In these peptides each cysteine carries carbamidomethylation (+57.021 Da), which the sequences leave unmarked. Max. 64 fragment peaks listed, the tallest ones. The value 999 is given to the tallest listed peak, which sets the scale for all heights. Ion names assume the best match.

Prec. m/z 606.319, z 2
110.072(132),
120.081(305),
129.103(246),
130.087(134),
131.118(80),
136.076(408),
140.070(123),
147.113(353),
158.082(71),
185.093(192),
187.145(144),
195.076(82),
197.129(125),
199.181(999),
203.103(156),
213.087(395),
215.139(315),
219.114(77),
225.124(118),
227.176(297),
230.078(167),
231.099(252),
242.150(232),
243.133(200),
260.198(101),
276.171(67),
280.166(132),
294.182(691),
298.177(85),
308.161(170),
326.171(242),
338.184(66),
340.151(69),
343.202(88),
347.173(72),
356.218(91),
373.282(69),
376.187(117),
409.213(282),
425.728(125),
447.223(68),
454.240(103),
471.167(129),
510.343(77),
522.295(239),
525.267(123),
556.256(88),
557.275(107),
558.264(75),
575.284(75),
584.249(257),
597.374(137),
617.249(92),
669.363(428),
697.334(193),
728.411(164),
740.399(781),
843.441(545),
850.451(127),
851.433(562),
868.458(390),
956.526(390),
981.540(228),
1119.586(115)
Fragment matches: 120.081 (Imm-F) | 129.103 (y1-H2O) | 130.087 (y1-NH3) | 147.113 (y1) | 187.145 (int(TI-CO)) | 197.129 (int(TI-H2O)) | 203.103 (a2) | 213.087 (b2-H2O) | 215.139 (int(TI)) | 219.114 (int(AF)) | 231.099 (b2) | 242.150 (int(IQ)) | 276.171 (y2-H2O) | 294.182 (y2) | 326.171 (b3-H2O) | 347.173 (int(QAF)) | 376.187 (int(FLD)) | 409.213 (y3) | 425.728 (y7-H2O^2) | 447.223 (int(AFLD)) | 522.295 (y4) | 525.267 (b5-H2O) | 669.363 (y5) | 740.399 (y6) | 850.451 (y7-H2O) | 851.433 (y7-NH3) | 868.458 (y7) | 981.540 (y8)
Plausible peptides:
* ETIQAFLDFK: very high
Modifications: none; Elemental formula: C57H86N12O17; Explained intensity: 54%; Bonds covered: 8 of 9; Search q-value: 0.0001; Measured neutral mass: 1210.623 Da; Residues whose order the peaks leave open: E1-T2

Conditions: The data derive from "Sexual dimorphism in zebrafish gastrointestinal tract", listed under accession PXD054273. The sample material stems from Danio rerio. Conditions of this sample: material: gastrointestinal tract. The protease used was trypsin. The measurements used Q Exactive HF as the mass spectrometer and HCD for fragmentation.